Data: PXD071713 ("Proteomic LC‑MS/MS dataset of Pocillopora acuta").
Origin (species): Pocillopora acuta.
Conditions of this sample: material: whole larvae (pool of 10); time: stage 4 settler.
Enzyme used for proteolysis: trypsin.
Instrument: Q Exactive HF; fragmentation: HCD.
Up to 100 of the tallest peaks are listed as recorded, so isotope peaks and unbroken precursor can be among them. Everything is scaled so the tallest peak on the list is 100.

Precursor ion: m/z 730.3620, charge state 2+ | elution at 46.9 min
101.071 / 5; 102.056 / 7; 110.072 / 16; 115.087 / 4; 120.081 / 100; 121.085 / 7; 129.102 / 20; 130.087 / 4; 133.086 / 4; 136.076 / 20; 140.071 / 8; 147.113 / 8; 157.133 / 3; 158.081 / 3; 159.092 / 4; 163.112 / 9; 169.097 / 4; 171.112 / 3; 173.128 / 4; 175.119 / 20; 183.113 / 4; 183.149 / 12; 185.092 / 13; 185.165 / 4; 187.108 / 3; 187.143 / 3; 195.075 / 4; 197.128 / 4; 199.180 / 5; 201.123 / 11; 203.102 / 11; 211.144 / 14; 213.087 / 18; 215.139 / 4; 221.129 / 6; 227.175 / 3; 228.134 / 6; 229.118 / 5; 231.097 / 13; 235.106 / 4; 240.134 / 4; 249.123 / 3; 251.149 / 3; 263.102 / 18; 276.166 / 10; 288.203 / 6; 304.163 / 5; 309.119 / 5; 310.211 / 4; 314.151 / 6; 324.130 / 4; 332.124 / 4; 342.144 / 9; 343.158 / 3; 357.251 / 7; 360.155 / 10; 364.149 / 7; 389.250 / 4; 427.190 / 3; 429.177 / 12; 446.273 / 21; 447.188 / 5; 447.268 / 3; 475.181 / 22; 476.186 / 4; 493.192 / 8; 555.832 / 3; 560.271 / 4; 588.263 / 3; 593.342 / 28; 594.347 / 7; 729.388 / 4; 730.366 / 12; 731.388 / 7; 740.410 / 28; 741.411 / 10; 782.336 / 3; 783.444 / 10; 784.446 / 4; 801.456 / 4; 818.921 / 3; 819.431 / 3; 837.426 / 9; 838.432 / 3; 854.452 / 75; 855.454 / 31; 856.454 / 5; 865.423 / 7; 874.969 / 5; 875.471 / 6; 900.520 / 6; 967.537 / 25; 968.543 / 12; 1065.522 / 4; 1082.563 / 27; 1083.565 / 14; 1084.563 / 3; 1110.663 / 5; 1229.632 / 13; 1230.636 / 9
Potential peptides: {"ETFDINFFGTLR": 0.99}
Calculated monoisotopic mass: 1458.7143 Da | Mass error: -3.3 ppm | Backbone bonds with an ion: 10 of 11 | Neutral mass: 1458.709 Da | Residues the ladder does not order: E1-T2
Peak identities:
mz,ion
120.081,immonium F
854.452,y7
855.454,y7 13C
593.342,y5
740.410,y6
1082.563,y9
967.537,y8
475.181,b4-H2O
446.273,y4
175.119,y1
263.102,internal-FD
213.087,b2-H2O
1083.565,y9 13C
1229.632,y10
231.097,b2
968.543,y8 13C
730.366,precursor++
201.123,internal-DI-CO
203.102,a2
360.155,b3-H2O
741.411,y6 13C
1230.636,y10 13C
837.426,y7-NH3
493.192,b4
102.056,a1
594.347,y5 13C
121.085,immonium F 13C
364.149,internal-TFD
228.134,internal-IN
288.203,y2
221.129,internal-TF-CO
856.454,y7 13C2
229.118,internal-DI
476.186,b4-H2O 13C
215.139,internal-TL
235.106,internal-FD-CO
389.250,y3
197.128,internal-TL-H2O
1084.563,y9 13C2
187.143,internal-TL-CO
249.123,internal-TF
588.263,b5-H2O
838.432,y7-NH3 13C
343.158,internal-DIN